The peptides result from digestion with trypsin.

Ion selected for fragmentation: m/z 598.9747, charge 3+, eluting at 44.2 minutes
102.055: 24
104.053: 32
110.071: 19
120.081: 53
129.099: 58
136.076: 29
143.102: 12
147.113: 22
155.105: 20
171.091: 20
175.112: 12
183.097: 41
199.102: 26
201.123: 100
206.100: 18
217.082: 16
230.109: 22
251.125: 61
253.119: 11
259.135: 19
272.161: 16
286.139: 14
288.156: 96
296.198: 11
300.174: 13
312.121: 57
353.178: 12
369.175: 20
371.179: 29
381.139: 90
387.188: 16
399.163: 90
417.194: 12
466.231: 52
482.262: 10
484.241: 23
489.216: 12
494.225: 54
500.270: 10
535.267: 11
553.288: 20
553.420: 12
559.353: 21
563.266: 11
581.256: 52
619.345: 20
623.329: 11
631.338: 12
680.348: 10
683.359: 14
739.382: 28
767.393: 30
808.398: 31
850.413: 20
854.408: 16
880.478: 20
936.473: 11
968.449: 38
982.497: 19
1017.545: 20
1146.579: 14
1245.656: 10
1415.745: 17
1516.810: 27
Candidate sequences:
1) MFTGIVEHIGTVAEYK: confident
PTMs: none; Molecular formula: C82H127N19O24S; Calculated monoisotopic mass: 1793.9022 Da; Share of listed intensity explained: 24%; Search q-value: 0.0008; Neutral mass: 1793.902 Da; Stretches of unproven order: M1-F2, G4-I5, G10-Y15
Labelled peaks:
- 251.125: a(2)
- 120.081: imm. F
- 104.053: imm. M
- 767.393: y(7)
- 136.076: imm. Y
- 1516.810: y(14)
- 102.055: imm. E
- 147.113: y(1)
- 880.478: y(8)
- 1017.545: y(9)
- 110.071: imm. H
- 1415.745: y(13)
- 272.161: internal-TGI
- 1146.579: y(10)
- 623.329: y(11)++
- 500.270: y(9)-H2O++
- 1245.656: y(11)